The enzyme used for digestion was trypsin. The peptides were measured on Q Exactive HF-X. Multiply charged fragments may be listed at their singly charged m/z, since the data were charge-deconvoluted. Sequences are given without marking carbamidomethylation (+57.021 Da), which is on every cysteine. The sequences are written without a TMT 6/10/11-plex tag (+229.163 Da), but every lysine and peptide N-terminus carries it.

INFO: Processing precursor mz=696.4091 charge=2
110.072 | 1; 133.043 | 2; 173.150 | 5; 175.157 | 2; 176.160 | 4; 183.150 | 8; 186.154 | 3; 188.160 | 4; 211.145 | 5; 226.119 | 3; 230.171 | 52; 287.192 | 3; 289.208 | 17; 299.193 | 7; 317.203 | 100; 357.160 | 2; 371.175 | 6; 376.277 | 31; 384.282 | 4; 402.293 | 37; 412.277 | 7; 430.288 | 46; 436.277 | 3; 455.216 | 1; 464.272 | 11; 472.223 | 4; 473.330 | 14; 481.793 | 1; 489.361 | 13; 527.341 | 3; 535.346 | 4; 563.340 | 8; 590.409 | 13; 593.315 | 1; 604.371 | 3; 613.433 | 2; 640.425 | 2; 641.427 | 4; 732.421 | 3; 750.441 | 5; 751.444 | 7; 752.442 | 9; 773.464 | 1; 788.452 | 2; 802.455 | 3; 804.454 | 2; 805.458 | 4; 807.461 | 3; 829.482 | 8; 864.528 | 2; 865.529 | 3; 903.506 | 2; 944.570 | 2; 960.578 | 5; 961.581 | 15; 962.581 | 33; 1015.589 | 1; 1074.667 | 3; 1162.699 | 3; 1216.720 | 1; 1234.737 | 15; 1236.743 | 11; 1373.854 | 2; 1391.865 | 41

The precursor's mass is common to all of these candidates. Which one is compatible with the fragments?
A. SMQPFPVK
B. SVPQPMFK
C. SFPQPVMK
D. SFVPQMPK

SFVPQMPK, listed as D. b and y ion matches: 3 for A, 3 for B, 3 for C and 8 for D.

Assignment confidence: 0.99
Peaks accounted for: whole tag = 230.171, a1 = 289.208, b1 = 317.203, internal PQM = 357.160, y1 = 376.277, a2 = 436.277, b2 = 464.272, y2 = 473.330, a3 = 535.346, b3 = 563.340, y3 = 604.371, b5 = 788.452, y5 = 829.482